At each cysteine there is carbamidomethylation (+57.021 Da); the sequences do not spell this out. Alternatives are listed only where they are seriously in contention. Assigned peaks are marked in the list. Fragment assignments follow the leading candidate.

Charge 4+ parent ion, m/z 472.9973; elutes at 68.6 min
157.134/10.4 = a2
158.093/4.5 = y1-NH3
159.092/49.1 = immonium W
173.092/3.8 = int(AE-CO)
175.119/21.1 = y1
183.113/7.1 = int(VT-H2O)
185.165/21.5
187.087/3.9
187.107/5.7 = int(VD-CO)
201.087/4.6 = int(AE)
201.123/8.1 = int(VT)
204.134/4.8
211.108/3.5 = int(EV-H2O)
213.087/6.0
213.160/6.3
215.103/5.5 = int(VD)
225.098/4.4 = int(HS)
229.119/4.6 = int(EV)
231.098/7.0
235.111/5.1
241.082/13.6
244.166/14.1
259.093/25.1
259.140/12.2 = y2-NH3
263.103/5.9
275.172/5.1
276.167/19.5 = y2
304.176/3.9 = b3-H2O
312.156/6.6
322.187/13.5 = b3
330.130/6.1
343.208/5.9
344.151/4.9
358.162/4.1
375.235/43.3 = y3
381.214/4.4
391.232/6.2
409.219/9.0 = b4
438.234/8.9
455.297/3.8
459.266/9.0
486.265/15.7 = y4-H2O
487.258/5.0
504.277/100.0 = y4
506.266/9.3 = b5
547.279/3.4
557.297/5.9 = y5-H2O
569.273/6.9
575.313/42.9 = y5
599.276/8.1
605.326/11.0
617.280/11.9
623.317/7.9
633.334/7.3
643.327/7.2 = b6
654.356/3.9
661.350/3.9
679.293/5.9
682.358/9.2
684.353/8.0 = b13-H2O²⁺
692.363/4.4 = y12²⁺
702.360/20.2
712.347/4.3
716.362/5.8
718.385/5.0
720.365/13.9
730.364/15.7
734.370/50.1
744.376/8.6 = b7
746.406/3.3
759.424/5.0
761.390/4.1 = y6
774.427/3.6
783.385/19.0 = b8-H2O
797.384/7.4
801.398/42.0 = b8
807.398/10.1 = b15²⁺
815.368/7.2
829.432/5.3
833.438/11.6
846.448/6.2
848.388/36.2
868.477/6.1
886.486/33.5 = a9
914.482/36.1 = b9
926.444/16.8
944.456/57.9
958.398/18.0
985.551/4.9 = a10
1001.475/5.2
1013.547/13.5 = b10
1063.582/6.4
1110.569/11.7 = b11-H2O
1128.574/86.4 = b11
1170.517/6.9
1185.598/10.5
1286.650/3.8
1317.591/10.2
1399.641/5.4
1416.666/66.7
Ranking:
#1 AIHSPHTGIVDWAEVTR [0.99]
Modifications: none
Formula: C84H129N25O25
Calculated mass: 1887.9591 Da
Error: +0.5 ppm
Backbone bonds with an ion: 14 of 16
From protein: L-2-hydroxyglutarate dehydrogenase, mitochondrial (g.32141, A0A1B6GLC0)
Observed mass: 1887.960 Da
Order not shown by the fragments: A1-H3
Probably mixed in: LVEVDFPK/2 at m/z 473.77, with 213.160 = b2 | 244.166 = y2 | 391.232 = y3 | 605.326 = y5 | 734.370 = y6 | 833.438 = y7

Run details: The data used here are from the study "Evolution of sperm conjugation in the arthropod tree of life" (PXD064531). Proteolysis: trypsin. Run on Orbitrap Fusion Lumos.